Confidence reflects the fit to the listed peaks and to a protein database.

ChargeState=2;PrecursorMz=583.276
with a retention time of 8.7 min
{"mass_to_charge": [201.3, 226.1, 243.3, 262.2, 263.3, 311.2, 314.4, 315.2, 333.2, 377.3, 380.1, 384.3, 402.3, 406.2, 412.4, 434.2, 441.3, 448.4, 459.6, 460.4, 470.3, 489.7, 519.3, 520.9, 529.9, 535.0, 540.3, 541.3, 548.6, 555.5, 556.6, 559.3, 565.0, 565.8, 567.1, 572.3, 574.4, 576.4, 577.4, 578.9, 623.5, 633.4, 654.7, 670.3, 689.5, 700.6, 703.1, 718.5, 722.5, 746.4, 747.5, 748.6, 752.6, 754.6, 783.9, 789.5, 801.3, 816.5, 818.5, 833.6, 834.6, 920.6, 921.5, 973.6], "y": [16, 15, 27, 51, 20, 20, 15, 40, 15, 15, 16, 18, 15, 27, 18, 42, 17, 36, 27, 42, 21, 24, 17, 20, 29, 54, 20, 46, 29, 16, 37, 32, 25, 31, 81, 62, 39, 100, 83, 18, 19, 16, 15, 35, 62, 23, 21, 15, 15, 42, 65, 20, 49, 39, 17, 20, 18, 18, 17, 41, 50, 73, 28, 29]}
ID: SGTSSGLQAN[+0.9840]SR
Confidence: 0.95
Calculated mass: 1164.5371 Da
Share of listed intensity explained: 31%
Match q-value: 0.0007
Source protein: Caprin family member 2 (Caprin2, A0ABK0M449)
Protein positions: 919-930
Precursor neutral mass: 1164.537 Da
Residues whose order the peaks leave open: S1-T3, S11-R12
Interpreted peaks:
ion	m/z
y2 +SR	262.2
y3 +N[+0.9840]	377.3
y4 +A	448.4
y5 +Q	576.4
y6 +L	689.5
y7 +G	746.4
y8 +S	833.6
y9 +S	920.6
b4	333.2
b8	718.5
b9 +A	789.5
y8-NH3	816.5
b4-H2O	315.2
b5-H2O	402.3
b11-H2O	973.6
precursor-H2O++	574.4
y9 M+1	921.5

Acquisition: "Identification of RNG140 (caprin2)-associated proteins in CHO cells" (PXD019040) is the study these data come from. Species: Rattus norvegicus. Conditions of this sample: strain: CHO; material: cells; genotype: stable expression of RNG140-GFP; treatment: anti-GFP immunoprecipitation; extract: immunoprecipitate, in-gel trypsin digest. Digestion protease: trypsin. The measurements were made on LTQ Orbitrap Elite. Fragments were measured at unit resolution, so match them within 0.5 m/z.